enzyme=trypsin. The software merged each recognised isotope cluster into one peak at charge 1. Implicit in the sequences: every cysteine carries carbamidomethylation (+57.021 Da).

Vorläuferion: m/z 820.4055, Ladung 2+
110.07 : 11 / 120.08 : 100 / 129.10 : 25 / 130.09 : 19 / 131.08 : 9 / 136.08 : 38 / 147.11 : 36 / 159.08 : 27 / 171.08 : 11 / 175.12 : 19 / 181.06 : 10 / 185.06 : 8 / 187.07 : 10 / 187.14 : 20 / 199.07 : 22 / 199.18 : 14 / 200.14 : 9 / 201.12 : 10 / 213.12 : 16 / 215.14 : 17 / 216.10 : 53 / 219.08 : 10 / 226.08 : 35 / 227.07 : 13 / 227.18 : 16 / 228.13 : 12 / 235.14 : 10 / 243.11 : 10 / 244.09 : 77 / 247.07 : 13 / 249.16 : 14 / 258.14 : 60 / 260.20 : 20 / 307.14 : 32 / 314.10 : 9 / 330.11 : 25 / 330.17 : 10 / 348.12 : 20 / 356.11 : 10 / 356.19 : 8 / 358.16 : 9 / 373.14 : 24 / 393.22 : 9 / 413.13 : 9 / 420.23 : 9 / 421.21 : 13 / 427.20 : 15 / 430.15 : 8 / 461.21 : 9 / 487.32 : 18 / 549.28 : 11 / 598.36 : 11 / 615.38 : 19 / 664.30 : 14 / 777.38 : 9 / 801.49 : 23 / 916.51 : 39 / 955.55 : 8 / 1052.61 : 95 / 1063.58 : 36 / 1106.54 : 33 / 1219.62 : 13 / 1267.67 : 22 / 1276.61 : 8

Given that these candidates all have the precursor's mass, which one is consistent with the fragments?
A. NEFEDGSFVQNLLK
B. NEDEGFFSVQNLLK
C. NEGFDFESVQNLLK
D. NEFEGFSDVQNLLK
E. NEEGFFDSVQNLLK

It's E: NEEGFFDSVQNLLK. Compare the matched b and y ions: 5 for A, 6 for B, 6 for C, 7 for D and 11 for E.

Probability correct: 0.99
What each peak is:
120.08 → imm F
129.10 → y1-H2O+
130.09 → y1-NH3+
147.11 → y1+
159.08 → int. EG-CO
187.07 → int. EG
199.18 → int. LL-CO
200.14 → int. VQ-CO
216.10 → a2+
226.08 → b2-H2O+
227.07 → b2-NH3+
227.18 → int. LL
228.13 → int. VQ
243.11 → int. QN
244.09 → b2+
260.20 → y2+
356.11 → b3-NH3+
356.19 → int. QNL
373.14 → b3+
413.13 → b4-NH3+
430.15 → b4+
487.32 → y4+
598.36 → y5-NH3+
615.38 → y5+
801.49 → y7+
916.51 → y8+
1063.58 → y9+
1267.67 → y11+